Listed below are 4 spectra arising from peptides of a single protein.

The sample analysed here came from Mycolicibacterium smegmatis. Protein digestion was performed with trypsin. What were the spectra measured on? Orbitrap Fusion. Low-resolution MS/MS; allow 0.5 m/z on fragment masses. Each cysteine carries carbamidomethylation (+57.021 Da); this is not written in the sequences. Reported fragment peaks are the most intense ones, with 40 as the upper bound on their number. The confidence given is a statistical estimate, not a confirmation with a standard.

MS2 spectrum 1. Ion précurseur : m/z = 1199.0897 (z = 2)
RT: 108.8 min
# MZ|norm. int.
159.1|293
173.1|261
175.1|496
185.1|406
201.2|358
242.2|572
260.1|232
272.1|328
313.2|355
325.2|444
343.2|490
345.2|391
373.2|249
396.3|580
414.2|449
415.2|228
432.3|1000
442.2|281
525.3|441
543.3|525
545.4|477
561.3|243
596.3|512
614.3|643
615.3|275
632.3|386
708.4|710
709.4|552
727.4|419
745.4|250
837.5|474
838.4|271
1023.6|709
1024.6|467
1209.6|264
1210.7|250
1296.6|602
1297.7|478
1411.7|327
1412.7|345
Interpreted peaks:
175.1 y(1)
345.2 y(3)
545.4 y(5)
708.4 y(6)
837.5 y(7)
1023.6 y(8)
1209.6 y(9)
1296.6 y(10)
1411.7 y(11)
260.1 b(3)
561.3 b(6)
632.3 b(7)
745.4 b(8)
242.2 b(3)-H2O
343.2 b(4)-H2O
414.2 b(5)-H2O
543.3 b(6)-H2O
614.3 b(7)-H2O
727.4 b(8)-H2O
432.3 y(4) or b(5)
615.3 b(7)-H2O iso1
838.4 y(7) iso1
1024.6 y(8) iso1
1210.7 y(9) iso1
1297.7 y(10) iso1
1412.7 y(11) iso1
Peptide: TGTTAEALQLDSWWEYLSGIR
Estimated confidence: confident, 99%

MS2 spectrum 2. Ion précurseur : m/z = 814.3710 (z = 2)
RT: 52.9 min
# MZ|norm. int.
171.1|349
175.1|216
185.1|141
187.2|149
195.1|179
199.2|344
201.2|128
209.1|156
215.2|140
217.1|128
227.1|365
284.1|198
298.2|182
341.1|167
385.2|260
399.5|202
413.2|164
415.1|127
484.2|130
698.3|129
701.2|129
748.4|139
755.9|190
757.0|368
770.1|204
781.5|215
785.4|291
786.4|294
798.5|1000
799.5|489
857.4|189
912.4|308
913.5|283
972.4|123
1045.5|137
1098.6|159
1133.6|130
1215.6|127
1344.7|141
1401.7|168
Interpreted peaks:
227.1 y(2)
284.1 y(3)
413.2 y(4)
757.0 y(13)++
385.2 b(3)
857.4 b(7)
972.4 b(8)
1215.6 b(10)
1344.7 b(11)
1401.7 b(12)
770.1 b(13)++
209.1 y(2)-H2O
201.2 a(2)
Peptide: DIRPLFDDNEEGHA
Estimated confidence: confident, 99%

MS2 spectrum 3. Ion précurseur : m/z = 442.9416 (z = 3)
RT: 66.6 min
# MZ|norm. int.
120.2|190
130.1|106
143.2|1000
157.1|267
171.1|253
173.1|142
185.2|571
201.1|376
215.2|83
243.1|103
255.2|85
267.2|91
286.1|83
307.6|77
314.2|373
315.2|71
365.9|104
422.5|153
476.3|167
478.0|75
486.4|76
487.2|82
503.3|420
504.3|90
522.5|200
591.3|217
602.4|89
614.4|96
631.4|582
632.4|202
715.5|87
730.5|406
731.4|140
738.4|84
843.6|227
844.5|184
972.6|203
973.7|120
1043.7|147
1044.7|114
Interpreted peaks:
503.3 y(4)
631.4 y(5)
730.5 y(6)
365.9 y(6)++
843.6 y(7)
422.5 y(7)++
972.6 y(8)
487.2 y(8)++
1043.7 y(9)
522.5 y(9)++
171.1 b(2)
591.3 b(11)++
130.1 y(1)-NH3
486.4 y(4)-NH3
614.4 y(5)-NH3
478.0 y(8)-H2O++
143.2 a(2)
504.3 y(4) iso1
632.4 y(5) iso1
731.4 y(6) iso1
973.7 y(8) iso1
1044.7 y(9) iso1
Peptide: AVIAELVQSLRK
Estimated confidence: confident, 99%

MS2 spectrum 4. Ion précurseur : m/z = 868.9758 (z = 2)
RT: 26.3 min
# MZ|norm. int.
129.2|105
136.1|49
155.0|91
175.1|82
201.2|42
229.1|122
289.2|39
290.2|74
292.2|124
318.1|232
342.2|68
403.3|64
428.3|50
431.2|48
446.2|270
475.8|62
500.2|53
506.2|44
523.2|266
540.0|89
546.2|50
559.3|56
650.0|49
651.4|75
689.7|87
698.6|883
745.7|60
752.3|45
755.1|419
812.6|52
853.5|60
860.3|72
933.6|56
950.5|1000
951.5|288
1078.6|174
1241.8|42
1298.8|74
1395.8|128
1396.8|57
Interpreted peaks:
175.1 y(1)
289.2 y(2)
523.2 y(4)
651.4 y(5)
752.3 y(6)
853.5 y(7)
950.5 y(8)
475.8 y(8)++
1078.6 y(9)
540.0 y(9)++
1241.8 y(10)
1298.8 y(11)
650.0 y(11)++
1395.8 y(12)
698.6 y(12)++
755.1 y(13)++
812.6 y(14)++
229.1 b(2)
342.2 b(3)
506.2 y(4)-NH3
933.6 y(8)-NH3
201.2 a(2)
136.1 immonium Y
951.5 y(8) iso1
1396.8 y(12) iso1
Peptide: IDLPGYKPTTKPHNR
Estimated confidence: confident, 99%

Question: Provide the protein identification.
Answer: Acetolactate synthase (ilvB, I7FZV4).

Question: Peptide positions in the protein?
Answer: IDLPGYKPTTKPHNR (211-225), AVIAELVQSLRK (357-368), TGTTAEALQLDSWWEYLSGIR (369-389), DIRPLFDDNEEGHA (605-618).

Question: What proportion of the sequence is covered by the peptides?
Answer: The covered part amounts to 62 of 618 residues (10%).